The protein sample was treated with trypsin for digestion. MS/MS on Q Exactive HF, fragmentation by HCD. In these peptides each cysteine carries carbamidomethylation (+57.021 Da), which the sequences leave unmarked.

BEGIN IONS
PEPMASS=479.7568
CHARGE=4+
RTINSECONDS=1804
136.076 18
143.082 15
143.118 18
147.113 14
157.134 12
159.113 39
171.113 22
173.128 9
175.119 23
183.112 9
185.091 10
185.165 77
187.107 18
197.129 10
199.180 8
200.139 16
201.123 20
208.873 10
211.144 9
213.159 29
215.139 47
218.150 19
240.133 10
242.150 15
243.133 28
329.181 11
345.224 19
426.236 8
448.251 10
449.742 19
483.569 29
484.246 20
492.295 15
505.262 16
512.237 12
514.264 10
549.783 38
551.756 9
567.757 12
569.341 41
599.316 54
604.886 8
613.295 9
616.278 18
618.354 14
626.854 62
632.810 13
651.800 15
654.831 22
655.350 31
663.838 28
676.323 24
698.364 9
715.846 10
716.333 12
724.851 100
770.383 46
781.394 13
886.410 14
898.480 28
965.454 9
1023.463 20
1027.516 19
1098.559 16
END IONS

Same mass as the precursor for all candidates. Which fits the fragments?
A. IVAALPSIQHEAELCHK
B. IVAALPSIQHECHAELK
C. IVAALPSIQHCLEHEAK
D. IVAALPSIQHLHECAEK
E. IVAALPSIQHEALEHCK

C, i.e. IVAALPSIQHCLEHEAK. Matching b and y ions: 10 for A, 10 for B, 13 for C, 10 for D and 10 for E.

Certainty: secure
Marked peaks: 147.113 = y1; 185.165 = a2; 200.139 = y2-H2O; 201.123 = y2-NH3; 213.159 = b2; 218.150 = y2; 242.150 = int(VAA); 329.181 = y3-H2O; 426.236 = int(PSIQ); 483.569 = y12+++; 484.246 = y4; 512.237 = y8++; 567.757 = y9-NH3++; 613.295 = y5; 632.810 = y10++; 676.323 = y11++; 715.846 = y12-H2O++; 716.333 = y12-NH3++; 724.851 = y12++; 781.394 = y13++; 886.410 = y7; 1023.463 = y8